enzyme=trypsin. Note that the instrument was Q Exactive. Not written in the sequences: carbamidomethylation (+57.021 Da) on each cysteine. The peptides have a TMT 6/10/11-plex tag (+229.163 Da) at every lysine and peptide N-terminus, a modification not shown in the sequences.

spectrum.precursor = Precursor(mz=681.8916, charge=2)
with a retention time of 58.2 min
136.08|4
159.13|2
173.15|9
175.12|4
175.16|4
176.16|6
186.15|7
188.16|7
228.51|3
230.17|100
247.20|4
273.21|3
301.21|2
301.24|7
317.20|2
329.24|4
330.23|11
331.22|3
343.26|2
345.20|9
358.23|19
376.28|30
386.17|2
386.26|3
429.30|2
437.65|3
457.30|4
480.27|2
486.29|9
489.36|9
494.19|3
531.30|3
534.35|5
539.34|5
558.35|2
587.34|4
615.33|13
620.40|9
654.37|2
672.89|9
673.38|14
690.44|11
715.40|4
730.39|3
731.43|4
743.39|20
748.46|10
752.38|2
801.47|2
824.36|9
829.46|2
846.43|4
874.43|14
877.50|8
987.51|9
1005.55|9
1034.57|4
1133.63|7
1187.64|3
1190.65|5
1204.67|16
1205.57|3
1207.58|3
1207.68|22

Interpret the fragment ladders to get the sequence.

The precursor m/z of 681.8916 at charge 2+ translates to a neutral mass of 1361.769 Da.

y series | from C-terminus | start H2O + H+ (19.018):
y1 376.28: +357.26 = K(+229.16)
y2 489.36: +113.08 = L/I
y3 620.40: +131.04 = M
y4 748.46: +128.06 = Q
y5 877.50: +129.04 = E
y6 1005.55: +128.05 = Q
From the last y ion up to MH+: 357.23 = Q with the terminal +229.16

Starting from a proton (1.007), the b series reads from the N-terminus:
b1 358.23: +357.22 = Q with the terminal +229.16
b2 486.29: +128.06 = Q
b3 615.33: +129.04 = E
b4 743.39: +128.06 = Q
b5 874.43: +131.04 = M
b6 987.51: +113.08 = L/I
MH+ minus water minus the last b ion: 357.26 = K(+229.16)

Peptide: QQEQMLK | calculated mass: 1361.774 Da. Telling L from I takes more than these masses.

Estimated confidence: secure
Peak labels: 230.17 intact tag, 330.23 a1, 358.23 b1, 376.28 y1, 386.17 internal QEQ, 486.29 b2, 489.36 y2, 587.34 a3, 615.33 b3, 620.40 y3, 672.89 p-H2O(2+), 673.38 p-NH3(2+), 715.40 a4, 731.43 y4-NH3, 743.39 b4, 748.46 y4, 846.43 a5, 874.43 b5, 877.50 y5, 987.51 b6, 1005.55 y6